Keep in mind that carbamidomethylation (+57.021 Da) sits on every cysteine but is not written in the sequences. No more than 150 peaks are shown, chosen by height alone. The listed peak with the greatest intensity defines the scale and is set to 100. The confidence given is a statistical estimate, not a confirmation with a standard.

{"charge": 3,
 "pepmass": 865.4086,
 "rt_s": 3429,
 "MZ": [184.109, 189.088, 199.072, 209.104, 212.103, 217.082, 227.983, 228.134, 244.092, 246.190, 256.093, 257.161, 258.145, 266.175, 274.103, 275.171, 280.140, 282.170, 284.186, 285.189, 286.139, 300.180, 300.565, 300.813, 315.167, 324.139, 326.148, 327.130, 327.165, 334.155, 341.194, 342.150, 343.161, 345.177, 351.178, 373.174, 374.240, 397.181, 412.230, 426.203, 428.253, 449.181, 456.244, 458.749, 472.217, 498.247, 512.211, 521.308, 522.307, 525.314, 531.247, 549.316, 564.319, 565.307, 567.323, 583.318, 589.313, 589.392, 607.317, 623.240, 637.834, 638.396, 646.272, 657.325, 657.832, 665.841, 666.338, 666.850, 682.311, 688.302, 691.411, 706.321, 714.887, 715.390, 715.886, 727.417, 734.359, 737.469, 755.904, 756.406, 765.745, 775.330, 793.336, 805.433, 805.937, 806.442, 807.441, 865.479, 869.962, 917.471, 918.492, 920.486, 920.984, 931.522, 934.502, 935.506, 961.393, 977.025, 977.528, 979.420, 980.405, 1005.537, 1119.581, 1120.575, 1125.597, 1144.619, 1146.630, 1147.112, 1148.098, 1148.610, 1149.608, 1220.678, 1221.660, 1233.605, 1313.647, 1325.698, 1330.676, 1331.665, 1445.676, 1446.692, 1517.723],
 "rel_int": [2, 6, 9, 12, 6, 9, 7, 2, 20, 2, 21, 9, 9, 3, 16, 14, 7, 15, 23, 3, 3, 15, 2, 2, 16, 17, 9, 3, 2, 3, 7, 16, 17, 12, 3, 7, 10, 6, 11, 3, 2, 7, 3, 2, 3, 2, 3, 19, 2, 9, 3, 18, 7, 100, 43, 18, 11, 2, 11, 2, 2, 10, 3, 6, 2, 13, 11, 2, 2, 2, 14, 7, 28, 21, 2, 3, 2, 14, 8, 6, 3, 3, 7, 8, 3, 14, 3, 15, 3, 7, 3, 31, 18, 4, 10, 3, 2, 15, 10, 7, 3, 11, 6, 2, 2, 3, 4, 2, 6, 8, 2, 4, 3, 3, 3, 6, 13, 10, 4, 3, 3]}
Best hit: DTGVSADFWVADPNNAQDGIFVQK (confidence 99%)
Modified residues: none
Formula: C115H168N30O39
Theoretical neutral mass: 2593.2085 Da
Matched intensity: 31%
Backbone bonds with an ion: 15 of 23
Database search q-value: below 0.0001
From protein: Uncharacterized protein (MXAN_2595, Q1D959)
Location: 108-131
Taxon: Myxococcus xanthus
Observed mass: 2593.204 Da
Order not shown by the fragments: D1-T2, S5-D7, V10-D12, P13-N14, G19-I20, Q23-K24
What each peak is:
| m/z | ion |
|---|---|
| 189.088 | a2 |
| 199.072 | b2-18 |
| 217.082 | b2 |
| 256.093 | b3-18 |
| 257.161 | y2-18 |
| 258.145 | y2-17 |
| 274.103 | b3 |
| 275.171 | y2 |
| 286.139 | VAD internal |
| 315.167 | GVSA internal |
| 326.148 | PNN internal |
| 327.130 | DPN internal |
| 345.177 | a4 |
| 373.174 | b4 |
| 374.240 | y3 |
| 397.181 | PNNA internal |
| 449.181 | DFW internal |
| 458.749 | y8-18^2 |
| 472.217 | WVAD internal |
| 521.308 | y4 |
| 522.307 | y4 M+1 |
| 646.272 | b7 |
| 657.325 | y12-17^2 |
| 657.832 | y12-17^2 M+1 |
| 665.841 | y12^2 |
| 666.338 | y12^2 M+1 |
| 691.411 | y6 |
| 775.330 | b8-18 |
| 793.336 | b8 |
| 806.442 | y7 |
| 807.441 | y7 M+1 |
| 917.471 | y8-17 |
| 934.502 | y8 |
| 935.506 | y8 M+1 |
| 979.420 | b9 |
| 1005.537 | y9 |
| 1119.581 | y10 |
| 1120.575 | y10 M+1 |
| 1313.647 | y12-17 |
| 1330.676 | y12 |

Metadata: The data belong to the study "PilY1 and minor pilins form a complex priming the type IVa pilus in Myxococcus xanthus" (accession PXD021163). Organism(s): Myxococcus xanthus DK 1622. Sample conditions: strain: DK1622 derivative. Protein digestion was performed with trypsin. The spectra were recorded on Q Exactive.